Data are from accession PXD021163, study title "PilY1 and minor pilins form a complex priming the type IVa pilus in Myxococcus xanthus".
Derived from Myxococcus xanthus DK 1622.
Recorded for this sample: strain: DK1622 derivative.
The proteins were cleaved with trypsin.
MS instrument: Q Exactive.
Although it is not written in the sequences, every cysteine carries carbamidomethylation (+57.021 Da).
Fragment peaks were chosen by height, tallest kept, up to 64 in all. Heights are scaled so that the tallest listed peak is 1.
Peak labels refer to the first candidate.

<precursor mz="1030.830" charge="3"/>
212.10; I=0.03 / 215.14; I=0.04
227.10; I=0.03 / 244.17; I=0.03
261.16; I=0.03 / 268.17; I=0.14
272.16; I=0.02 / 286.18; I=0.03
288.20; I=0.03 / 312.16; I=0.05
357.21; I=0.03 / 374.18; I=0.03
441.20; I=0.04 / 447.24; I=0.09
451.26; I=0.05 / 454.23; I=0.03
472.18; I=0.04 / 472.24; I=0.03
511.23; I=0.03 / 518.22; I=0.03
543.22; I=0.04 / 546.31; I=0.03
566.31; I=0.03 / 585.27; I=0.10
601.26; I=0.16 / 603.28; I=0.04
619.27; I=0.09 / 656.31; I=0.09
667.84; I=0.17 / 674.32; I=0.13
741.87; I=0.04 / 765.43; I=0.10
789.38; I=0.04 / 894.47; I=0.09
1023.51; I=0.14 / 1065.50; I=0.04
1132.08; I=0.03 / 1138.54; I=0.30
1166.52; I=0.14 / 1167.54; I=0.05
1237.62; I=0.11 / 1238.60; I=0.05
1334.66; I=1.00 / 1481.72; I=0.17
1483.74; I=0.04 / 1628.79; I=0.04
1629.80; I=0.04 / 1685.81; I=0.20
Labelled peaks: {"215.14": "int. TI", "227.10": "int. PE", "268.17": "b3-H2O", "272.16": "int. TIG", "286.18": "b3", "288.20": "y2", "312.16": "int. PVD", "357.21": "b4", "441.20": "int. PVDE", "451.26": "y3", "454.23": "b5-H2O", "472.24": "b5", "518.22": "int. PEYGA", "585.27": "b6-H2O", "603.28": "b6", "619.27": "int. PEYGAT", "656.31": "b7-H2O", "667.84": "y11++", "674.32": "b7", "765.43": "y6", "894.47": "y7", "1023.51": "y8", "1138.54": "y9", "1237.62": "y10", "1334.66": "y11", "1481.72": "y12", "1628.79": "y13", "1629.80": "y13 isotope", "1685.81": "y14"}
Proposed sequence: ATIAN[Deamidated]MAPEYGATIGFFPVDEESLNYLR
Certainty: 99%
Chemical formula: C140H208N32O45S | Intensity explained: 78% | Backbone bonds with an ion: 16 of 27 | Taxon: Myxococcus xanthus | Precursor neutral mass: 3089.468 Da | Stretches of unproven order: A1-I3, P8-I14, S23-N25, L27-R28